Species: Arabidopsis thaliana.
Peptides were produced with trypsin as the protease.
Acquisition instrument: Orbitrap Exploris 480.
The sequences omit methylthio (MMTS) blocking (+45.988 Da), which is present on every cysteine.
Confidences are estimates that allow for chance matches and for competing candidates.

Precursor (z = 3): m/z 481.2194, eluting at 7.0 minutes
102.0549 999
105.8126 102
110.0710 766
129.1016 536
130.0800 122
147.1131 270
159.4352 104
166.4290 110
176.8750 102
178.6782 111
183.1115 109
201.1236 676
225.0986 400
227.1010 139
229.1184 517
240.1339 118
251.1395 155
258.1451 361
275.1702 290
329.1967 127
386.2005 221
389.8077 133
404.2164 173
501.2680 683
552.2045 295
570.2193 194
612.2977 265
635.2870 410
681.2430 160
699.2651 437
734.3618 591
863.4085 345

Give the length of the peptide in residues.
12 residues long.

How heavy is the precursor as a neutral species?
The value is 1440.636 Da, the product of (m/z − 1.00728) and 3.

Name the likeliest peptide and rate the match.
SHEDTEIEPEQK (0.99)

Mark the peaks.
147.1131 is y1, 275.1702 is y2, 404.2164 is y3, 501.2680 is y4, 251.1395 is y4++, 225.0986 is b2, 570.2193 is b5, 699.2651 is b6, 129.1016 is y1-H2O, 258.1451 is y2-NH3, 386.2005 is y3-H2O, 612.2977 is y5-H2O, 552.2045 is b5-H2O, 681.2430 is b6-H2O, 102.0549 is imm(E), 110.0710 is imm(H)

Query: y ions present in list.
y1, y2, y3 and y4.

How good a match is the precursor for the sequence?
Theoretical m/z 481.2196; mass error -0.3 ppm.